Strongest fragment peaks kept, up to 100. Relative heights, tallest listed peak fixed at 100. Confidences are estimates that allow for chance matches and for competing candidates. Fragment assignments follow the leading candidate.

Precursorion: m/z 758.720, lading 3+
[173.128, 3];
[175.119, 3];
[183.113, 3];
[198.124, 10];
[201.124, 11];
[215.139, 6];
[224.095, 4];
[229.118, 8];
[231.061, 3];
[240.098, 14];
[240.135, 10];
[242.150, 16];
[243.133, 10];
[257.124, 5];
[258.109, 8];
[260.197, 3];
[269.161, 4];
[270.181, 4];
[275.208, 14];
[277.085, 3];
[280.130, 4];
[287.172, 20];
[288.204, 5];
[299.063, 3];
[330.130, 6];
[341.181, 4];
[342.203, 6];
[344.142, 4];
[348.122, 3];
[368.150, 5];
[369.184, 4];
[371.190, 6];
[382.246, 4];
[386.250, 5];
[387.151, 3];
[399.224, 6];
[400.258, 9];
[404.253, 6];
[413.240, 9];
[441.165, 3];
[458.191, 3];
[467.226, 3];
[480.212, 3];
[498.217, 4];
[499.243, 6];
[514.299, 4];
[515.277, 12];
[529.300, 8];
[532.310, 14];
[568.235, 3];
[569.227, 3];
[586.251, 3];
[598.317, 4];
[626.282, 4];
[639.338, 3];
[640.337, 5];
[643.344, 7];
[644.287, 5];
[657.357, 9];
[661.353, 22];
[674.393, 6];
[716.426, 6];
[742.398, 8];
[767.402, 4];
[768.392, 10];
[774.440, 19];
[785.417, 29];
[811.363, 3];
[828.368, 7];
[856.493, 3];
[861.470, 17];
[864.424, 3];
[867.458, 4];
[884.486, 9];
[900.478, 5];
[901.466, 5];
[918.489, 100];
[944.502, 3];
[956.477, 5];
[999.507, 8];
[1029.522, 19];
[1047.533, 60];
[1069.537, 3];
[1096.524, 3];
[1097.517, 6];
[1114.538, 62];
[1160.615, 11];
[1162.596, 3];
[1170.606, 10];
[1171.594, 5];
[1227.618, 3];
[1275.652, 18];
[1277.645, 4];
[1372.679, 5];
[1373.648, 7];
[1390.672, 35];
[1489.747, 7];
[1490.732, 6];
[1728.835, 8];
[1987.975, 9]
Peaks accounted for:
- 173.13: internal SL-CO
- 183.11: internal SL-H2O
- 201.12: internal SL
- 215.14: internal LE-CO
- 229.12: internal DL
- 231.06: internal DD
- 240.10: internal EQ-H2O
- 243.13: internal LE
- 257.12: internal QQ
- 258.11: internal EQ
- 269.16: b(2)-H2O
- 275.21: y(2)
- 287.17: b(2)
- 330.13: internal VDD
- 371.19: internal LEQ
- 382.25: b(3)-H2O
- 387.15: internal EQE
- 400.26: b(3)
- 404.25: y(3)
- 458.19: internal QVDD
- 514.30: y(4)-H2O
- 515.28: y(4)-NH3
- 529.30: b(4)
- 532.31: y(4)
- 640.34: b(5)-NH3
- 643.34: y(5)-H2O
- 657.36: b(5)
- 661.35: y(5)
- 767.40: b(6)-H2O
- 768.39: b(6)-NH3
- 774.44: y(6)
- 785.42: b(6)
- 856.49: a(7)
- 861.47: y(7)
- 864.42: y(15)-H2O++
- 867.46: b(7)-NH3
- 884.49: b(7)
- 900.48: y(8)-H2O
- 901.47: y(8)-NH3
- 918.49: y(8)
- 999.51: b(8)
- 1029.52: y(9)-H2O
- 1047.53: y(9)
- 1096.52: b(9)-H2O
- 1097.52: b(9)-NH3
- 1114.54: b(9)
- 1160.62: y(10)
- 1227.62: b(10)
- 1275.65: y(11)
- 1373.65: y(12)-NH3
- 1390.67: y(12)
- 1489.75: y(13)
- 1728.84: y(15)-NH3
- 1987.98: y(17)
Proposed sequence: [Carbamidomethyl]-TKLEQQVDDLEGSLEQEKK 75%
Precursor neutral mass: 2273.138 Da

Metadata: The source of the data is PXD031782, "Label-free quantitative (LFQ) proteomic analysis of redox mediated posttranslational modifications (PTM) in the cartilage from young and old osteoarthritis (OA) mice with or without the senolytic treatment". The sample is from Mus musculus. Sample conditions: strain: C57BL/6; material: knee joint cartilage; health: osteoarthritis (anterior cruciate ligament transection). Protein cleavage by trypsin. Data acquired on Q Exactive HF.